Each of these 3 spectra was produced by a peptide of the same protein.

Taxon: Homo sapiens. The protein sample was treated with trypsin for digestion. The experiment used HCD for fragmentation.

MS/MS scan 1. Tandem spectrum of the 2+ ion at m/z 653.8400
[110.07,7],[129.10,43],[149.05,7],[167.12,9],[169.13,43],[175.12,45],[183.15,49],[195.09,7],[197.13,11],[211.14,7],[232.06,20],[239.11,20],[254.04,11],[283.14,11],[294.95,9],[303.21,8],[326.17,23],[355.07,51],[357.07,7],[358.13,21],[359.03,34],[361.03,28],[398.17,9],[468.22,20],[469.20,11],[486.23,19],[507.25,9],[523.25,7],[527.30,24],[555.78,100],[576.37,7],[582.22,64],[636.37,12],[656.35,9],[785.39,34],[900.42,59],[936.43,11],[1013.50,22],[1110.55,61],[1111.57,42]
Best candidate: PVPLDEESHKR - very high
Fragment matches: y1 at 175.12; y2 at 303.21; y4 at 527.30; y5 at 656.35; y6 at 785.39; y7 at 900.42; y8 at 1013.50; y8(2+) at 507.25; y9 at 1110.55; y9(2+) at 555.78; b2 at 197.13; a2 at 169.13; PL-CO internal at 183.15; PL internal at 211.14; PLD internal at 326.17; H immonium at 110.07

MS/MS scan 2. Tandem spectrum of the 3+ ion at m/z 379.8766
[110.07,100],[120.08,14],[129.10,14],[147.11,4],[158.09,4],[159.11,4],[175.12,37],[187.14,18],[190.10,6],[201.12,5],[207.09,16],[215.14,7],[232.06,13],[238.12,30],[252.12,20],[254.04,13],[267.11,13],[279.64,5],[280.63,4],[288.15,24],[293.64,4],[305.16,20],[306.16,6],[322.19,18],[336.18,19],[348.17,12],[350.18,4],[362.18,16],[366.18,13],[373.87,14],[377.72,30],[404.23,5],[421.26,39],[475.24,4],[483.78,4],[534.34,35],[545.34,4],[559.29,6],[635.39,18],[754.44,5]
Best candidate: [Acetyl]-HSVHTLVFR - very high
Fragment matches: y1 at 175.12; y2 at 322.19; y3 at 421.26; y4 at 534.34; y5 at 635.39; b2 at 267.11; b3 at 366.18; b4(2+) at 252.12; y1-NH3 at 158.09; y2-NH3 at 305.16; y3-NH3 at 404.23; y6-H2O at 754.44; y6-H2O(2+) at 377.72; b3-H2O at 348.17; b5-H2O(2+) at 293.64; b6-H2O(2+) at 350.18; precursor-H2O(3+) at 373.87; TL-CO internal at 187.14; TL internal at 215.14; H immonium at 110.07; F immonium at 120.08

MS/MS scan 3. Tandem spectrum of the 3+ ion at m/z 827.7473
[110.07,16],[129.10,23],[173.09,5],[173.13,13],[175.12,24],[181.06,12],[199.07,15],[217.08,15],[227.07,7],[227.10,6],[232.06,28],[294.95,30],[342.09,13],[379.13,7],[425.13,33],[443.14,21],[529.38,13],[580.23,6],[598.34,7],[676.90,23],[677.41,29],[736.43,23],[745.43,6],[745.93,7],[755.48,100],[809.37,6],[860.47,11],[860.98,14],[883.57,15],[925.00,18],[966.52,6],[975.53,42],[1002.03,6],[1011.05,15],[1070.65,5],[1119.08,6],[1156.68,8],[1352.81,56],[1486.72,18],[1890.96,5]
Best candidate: EDDTATEETHPVSWKPEIIKR - very high
Fragment matches: y1 at 175.12; y4 at 529.38; y6 at 755.48; y7 at 883.57; y9 at 1156.68; y11 at 1352.81; y11(2+) at 676.90; y12(2+) at 745.43; y14(2+) at 860.47; y15(2+) at 925.00; y16(2+) at 975.53; y17(2+) at 1011.05; y19(2+) at 1119.08; y12-H2O(2+) at 736.43; y16-H2O(2+) at 966.52; y17-H2O(2+) at 1002.03; b2-H2O at 227.07; b3-H2O at 342.09; b4-H2O at 443.14; a2 at 217.08; TA internal at 173.09; PE internal at 227.10; PVSWK internal at 598.34; H immonium at 110.07; y11(2+) 13C at 677.41; y12(2+) 13C at 745.93

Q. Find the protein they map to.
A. Pleiotropic regulator 1 (PLRG1, O43660).

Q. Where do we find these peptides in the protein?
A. HSVHTLVFR (8-16), PVPLDEESHKR (32-42), EDDTATEETHPVSWKPEIIKR (491-511).

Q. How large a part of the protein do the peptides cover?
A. Coverage by residue: 41 of 514 (8%).